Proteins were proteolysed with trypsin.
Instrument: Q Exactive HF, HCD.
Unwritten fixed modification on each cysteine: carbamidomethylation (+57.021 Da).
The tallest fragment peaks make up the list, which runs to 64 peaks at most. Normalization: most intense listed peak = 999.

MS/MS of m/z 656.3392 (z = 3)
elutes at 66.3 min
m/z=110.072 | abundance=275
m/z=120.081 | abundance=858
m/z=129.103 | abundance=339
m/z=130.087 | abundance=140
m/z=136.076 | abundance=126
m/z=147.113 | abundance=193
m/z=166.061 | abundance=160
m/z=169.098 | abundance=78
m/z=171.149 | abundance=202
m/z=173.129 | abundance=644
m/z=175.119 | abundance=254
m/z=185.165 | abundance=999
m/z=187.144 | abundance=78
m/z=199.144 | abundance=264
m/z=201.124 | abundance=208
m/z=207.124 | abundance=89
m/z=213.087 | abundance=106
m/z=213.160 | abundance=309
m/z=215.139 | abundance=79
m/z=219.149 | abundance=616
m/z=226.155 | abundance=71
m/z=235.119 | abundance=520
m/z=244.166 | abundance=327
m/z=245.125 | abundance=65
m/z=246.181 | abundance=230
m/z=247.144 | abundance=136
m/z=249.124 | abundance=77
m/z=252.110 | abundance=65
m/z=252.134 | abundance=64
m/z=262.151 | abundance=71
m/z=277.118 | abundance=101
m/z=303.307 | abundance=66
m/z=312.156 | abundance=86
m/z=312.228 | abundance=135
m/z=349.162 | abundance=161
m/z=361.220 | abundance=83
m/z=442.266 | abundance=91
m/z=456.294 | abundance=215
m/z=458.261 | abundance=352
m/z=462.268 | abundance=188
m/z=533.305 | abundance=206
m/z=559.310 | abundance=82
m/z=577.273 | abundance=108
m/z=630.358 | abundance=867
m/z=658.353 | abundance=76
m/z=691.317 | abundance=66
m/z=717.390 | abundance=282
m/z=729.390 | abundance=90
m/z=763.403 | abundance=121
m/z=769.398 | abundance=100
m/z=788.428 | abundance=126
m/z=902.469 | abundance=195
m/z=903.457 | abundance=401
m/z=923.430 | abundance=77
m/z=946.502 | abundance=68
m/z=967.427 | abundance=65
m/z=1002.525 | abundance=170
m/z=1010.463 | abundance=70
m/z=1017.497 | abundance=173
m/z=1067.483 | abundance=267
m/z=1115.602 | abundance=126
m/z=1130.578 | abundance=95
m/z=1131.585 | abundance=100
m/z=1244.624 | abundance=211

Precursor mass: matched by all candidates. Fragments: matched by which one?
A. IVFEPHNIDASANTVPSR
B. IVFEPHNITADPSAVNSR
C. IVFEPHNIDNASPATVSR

Candidate C. b and y ions that find a matching peak: 8 for A, 6 for B and 13 for C.

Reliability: confident
Fragment ions: 185.17 = a2+, 630.36 = y6+, 120.08 = F immonium, 213.16 = b2+, 717.39 = y7+, 110.07 = H immonium, 175.12 = y1+, 1244.62 = y12+, 533.31 = y5+, 902.47 = y9+, 462.27 = y4+, 1017.50 = y10+, 349.16 = int(PHN), 788.43 = y8+, 577.27 = int(PHNID), 1131.59 = y11+ 13C, 1130.58 = y11+, 361.22 = y3+, 262.15 = y2+, 691.32 = int(PHNIDN), 245.13 = y2-NH3+
Another precursor seems to contribute: FVGSCGFTPDVK/2 at m/z 657.32, with 147.11 = y1+, 246.18 = y2+, 247.14 = b2+, 458.26 = y4+, 559.31 = y5+, 763.40 = y7+, 923.43 = y8+, 1010.46 = y9+, 1067.48 = y10+